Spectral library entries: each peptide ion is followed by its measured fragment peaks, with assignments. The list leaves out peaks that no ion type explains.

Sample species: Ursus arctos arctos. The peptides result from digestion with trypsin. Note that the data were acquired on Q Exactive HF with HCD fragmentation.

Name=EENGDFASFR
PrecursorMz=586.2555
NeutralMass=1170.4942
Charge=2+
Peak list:
84.045 <25> immonium E-H2O
87.056 <9> immonium N
88.040 <3> immonium D
102.056 <18> a1
112.088 <3> immonium R-NH3
120.081 <34> immonium F
158.093 <6> y1-NH3
175.119 <49> y1
231.098 <19> a2
241.082 <100> b2-H2O
259.093 <9> b2
287.100 <6> NGD internal
305.162 <4> y2-NH3
322.188 <15> y2
355.125 <11> b3-H2O
392.195 <4> y3-NH3
409.220 <35> y3
412.147 <8> b4-H2O
480.258 <40> y4
527.172 <7> b5-H2O
627.326 <54> y5
742.352 <15> y6
799.375 <28> y7
896.396 <9> y8-NH3
913.417 <32> y8
END
Conf.: confident

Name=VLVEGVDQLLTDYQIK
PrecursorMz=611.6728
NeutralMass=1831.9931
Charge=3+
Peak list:
129.103 <18> y1-H2O
130.086 <8> y1-NH3
136.076 <27> immonium Y
147.113 <13> y1
157.097 <6> GV internal
185.165 <61> a2
187.072 <6> EG internal
187.144 <6> LT-CO internal
197.128 <7> LT-H2O internal
201.124 <12> VE-CO internal
213.160 <52> b2
215.140 <5> LT internal
217.082 <9> TD internal
229.119 <16> VE internal
242.151 <5> QL internal
244.093 <24> DQ internal
251.103 <8> DY-CO internal
260.197 <17> y2
268.131 <6> VEG-H2O internal
272.125 <4> GVD internal
279.097 <5> DY internal
286.140 <21> VEG internal
292.129 <27> YQ internal
312.156 <7> LTD-H2O internal
312.228 <9> b3
330.166 <7> LTD internal
342.205 <4> LVE internal
343.162 <6> VDQ internal
370.245 <8> y3-H2O
371.230 <12> y3-NH3
380.145 <10> TDY internal
385.207 <9> VEGV internal
388.257 <10> y3
399.225 <8> LVEG internal
401.166 <9> EGVD internal
407.157 <11> DYQ internal
441.270 <7> b4
456.245 <4> VDQL internal
480.282 <4> b5-H2O
498.293 <23> b5
508.205 <25> TDYQ internal
551.320 <46> y4
597.367 <15> b6
666.347 <34> y5
712.389 <13> b7
767.395 <100> y6
822.437 <5> b8-H2O
823.424 <4> b8-NH3
840.446 <21> b8
862.467 <12> y7-H2O
880.479 <60> y7
953.535 <8> b9
975.559 <6> y8-H2O
993.565 <14> y8
1104.595 <4> y9-NH3
END
Conf.: confident

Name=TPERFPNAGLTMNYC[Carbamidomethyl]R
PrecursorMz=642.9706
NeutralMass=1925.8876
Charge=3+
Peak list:
133.044 <42> immonium C(cam)
136.076 <90> immonium Y
175.120 <93> y1
316.161 <18> b5^2
612.257 <59> y4
631.320 <15> b5
743.299 <59> y5
844.346 <100> y6
957.429 <21> y7
970.483 <68> b9
1014.455 <43> y8
END
Conf.: confident

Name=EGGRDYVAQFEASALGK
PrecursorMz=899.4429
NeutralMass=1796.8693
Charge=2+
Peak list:
129.102 <38> y1-H2O
130.087 <14> y1-NH3
147.113 <27> y1
159.077 <4> a2
186.124 <21> y2-H2O
187.109 <6> y2-NH3
200.103 <7> AQ internal
204.135 <100> y2
212.103 <5> ASA-H2O internal
230.114 <4> ASA internal
277.118 <16> FE internal
317.218 <70> y3
348.156 <7> FEA internal
388.255 <29> y4
400.196 <5> b4
405.176 <5> QFE internal
415.694 <4> b8-H2O^2
475.289 <32> y5
476.214 <7> AQFE internal
488.728 <15> b9^2
515.221 <14> b5
546.325 <40> y6
553.256 <6> b10-H2O^2
562.264 <13> b10^2
618.275 <5> b11-NH3^2
626.784 <24> b11^2
657.359 <5> y7-H2O
662.304 <13> b12^2
675.371 <14> y7
678.291 <9> b6
696.814 <15> b13-H2O^2
705.815 <9> b13^2
732.331 <5> b14-H2O^2
741.337 <5> b14^2
749.358 <11> a7
759.343 <10> b7-H2O
760.334 <5> b7-NH3
777.353 <37> b7
820.398 <6> a8
822.438 <17> y8
830.382 <6> b8-H2O
831.371 <4> b8-NH3
834.917 <11> y16^2
835.420 <13> y16^2 iso1
848.391 <34> b8
890.438 <45> precursor-H2O^2
948.452 <7> a9
950.489 <7> y9
958.438 <13> b9-H2O
959.427 <8> b9-NH3
976.449 <66> b9
1021.532 <16> y10
1095.526 <13> a10
1105.514 <4> b10-H2O
1123.517 <27> b10
1224.566 <13> a11
1234.545 <5> b11-H2O
1252.562 <43> b11
1283.656 <6> y12
1295.596 <9> a12
1323.595 <22> b12
1382.629 <9> a13
1410.631 <17> b13
1453.671 <28> a14
1463.645 <7> b14-H2O
1464.646 <7> b14-NH3
1481.668 <44> b14
1566.760 <24> a15
1576.728 <4> b15-H2O
1594.755 <29> b15
1623.776 <4> a16
1651.782 <13> b16
END
Conf.: confident

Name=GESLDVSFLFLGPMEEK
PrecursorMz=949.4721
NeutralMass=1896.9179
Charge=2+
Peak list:
147.113 <9> y1
155.082 <4> GP internal
159.077 <6> a2
171.113 <4> LG internal
173.129 <11> SL-CO internal
187.072 <18> b2
187.109 <10> VS internal
201.124 <10> SL internal
215.103 <10> DV internal
217.082 <3> ES internal
229.120 <4> LD internal
233.166 <4> FL-CO internal
235.108 <4> SF internal
256.093 <16> b3-H2O
258.145 <5> y2-H2O
261.160 <4> FL internal
274.104 <21> b3
276.158 <7> y2
298.140 <3> SLD-H2O internal
316.150 <23> SLD internal
348.194 <5> SFL internal
358.142 <6> PME internal
359.193 <3> a4
369.175 <7> b4-H2O
387.185 <12> b4
405.198 <7> y3
415.165 <4> GPME internal
415.219 <3> SLDV internal
484.201 <9> b5-H2O
487.186 <4> PMEE internal
495.261 <4> SFLF internal
502.212 <9> b5
536.240 <4> y4
573.291 <5> a6
583.271 <5> b6-H2O
601.285 <6> b6
615.283 <6> y5-H2O
633.292 <44> y5
672.302 <7> y6-H2O
690.313 <100> y6
803.399 <40> y7
930.459 <3> b9-H2O
940.466 <3> precursor-H2O^2
1063.547 <31> y9
1210.617 <26> y10
1279.635 <4> y11-H2O
1297.653 <65> y11
1396.718 <17> y12
1511.743 <20> y13
END
Conf.: confident